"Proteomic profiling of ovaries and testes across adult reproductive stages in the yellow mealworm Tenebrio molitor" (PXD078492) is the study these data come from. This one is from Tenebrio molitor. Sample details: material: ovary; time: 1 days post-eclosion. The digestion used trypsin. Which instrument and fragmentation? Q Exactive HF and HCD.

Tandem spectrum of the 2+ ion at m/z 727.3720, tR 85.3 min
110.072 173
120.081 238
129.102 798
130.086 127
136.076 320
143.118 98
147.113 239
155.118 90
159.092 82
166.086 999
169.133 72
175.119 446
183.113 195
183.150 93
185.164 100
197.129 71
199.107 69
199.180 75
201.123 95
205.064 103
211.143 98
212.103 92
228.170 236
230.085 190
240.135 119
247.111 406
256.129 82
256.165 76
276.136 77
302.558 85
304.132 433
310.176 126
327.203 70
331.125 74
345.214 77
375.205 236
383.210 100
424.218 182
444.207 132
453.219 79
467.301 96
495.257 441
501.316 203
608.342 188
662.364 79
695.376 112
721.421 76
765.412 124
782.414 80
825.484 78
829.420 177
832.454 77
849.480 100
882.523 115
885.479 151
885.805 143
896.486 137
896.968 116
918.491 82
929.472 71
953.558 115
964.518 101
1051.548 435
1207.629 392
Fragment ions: 129.102 is y1-H2O, 495.257 is y4, 1051.548 is y9, 304.132 is b3, 247.111 is b2, 1207.629 is y11, 136.076 is imm Y, 147.113 is y1, 183.113 is b2-CH4SO, 608.342 is y5, 424.218 is y3, 444.207 is int. SDQL, 130.086 is y1-NH3, 310.176 is y2, 240.135 is b3-CH4SO, 695.376 is prec-CH4SO^2, 964.518 is y8, 849.480 is y7, 276.136 is a3, 832.454 is y7-NH3, 721.421 is y6, 331.125 is int. SDQ
ID: VM[+15.9949]GVSDQLIANYK (secure)
Formula: C63H104N16O21S
Monoisotopic mass: 1452.7283 Da
Mass error: +0.8 ppm
Explained intensity: 46%
Bonds covered: 11 of 12
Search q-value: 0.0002
Precursor neutral mass: 1452.729 Da